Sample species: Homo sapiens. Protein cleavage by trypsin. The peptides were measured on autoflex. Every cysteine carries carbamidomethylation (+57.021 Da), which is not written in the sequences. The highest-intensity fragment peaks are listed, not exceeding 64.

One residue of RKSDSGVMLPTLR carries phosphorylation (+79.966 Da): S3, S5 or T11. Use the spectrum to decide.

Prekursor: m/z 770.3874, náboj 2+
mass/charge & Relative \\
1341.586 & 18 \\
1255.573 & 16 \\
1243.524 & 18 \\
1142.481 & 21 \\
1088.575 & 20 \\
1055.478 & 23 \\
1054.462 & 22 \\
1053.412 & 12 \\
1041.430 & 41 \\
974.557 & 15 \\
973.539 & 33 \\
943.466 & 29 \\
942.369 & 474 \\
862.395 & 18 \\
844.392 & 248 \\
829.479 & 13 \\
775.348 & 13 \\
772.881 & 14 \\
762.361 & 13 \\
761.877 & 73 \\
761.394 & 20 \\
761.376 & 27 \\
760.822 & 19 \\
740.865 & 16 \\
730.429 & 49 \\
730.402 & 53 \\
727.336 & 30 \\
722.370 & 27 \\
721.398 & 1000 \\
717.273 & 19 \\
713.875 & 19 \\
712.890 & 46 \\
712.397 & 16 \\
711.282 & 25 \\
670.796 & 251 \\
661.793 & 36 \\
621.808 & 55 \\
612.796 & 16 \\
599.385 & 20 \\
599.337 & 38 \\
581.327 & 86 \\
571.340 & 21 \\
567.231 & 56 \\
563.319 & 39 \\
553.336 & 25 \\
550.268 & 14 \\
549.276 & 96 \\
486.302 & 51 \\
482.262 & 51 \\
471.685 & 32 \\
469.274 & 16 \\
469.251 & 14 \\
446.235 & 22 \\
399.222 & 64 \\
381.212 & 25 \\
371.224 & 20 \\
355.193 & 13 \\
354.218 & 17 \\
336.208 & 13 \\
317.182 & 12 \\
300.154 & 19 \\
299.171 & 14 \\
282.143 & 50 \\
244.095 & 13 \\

Localized to S3: RKS[+79.9663]DSGVMLPTLR. The fragment evidence, b4 at 567.231, y9 at 973.539 and y10 at 1088.575, agrees with S3 but not with S5. Agreement with y4 at 486.302, b4 at 567.231 and y6 at 730.429 is found for S3 but not for T11.

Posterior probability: 99%
Assigned peaks: y4 at 486.302, y5 at 599.385, y6 at 730.429, y9 at 973.539, y10 at 1088.575, y11 at 1255.573, b4 at 567.231, b6 at 711.282, b9 at 1054.462, y4-NH3 at 469.274, b3-H3PO4 at 354.218, b4-H3PO4 at 469.251, parent-H3PO4²⁺ at 721.398, parent-H2O²⁺ at 761.376, parent-NH3²⁺ at 761.877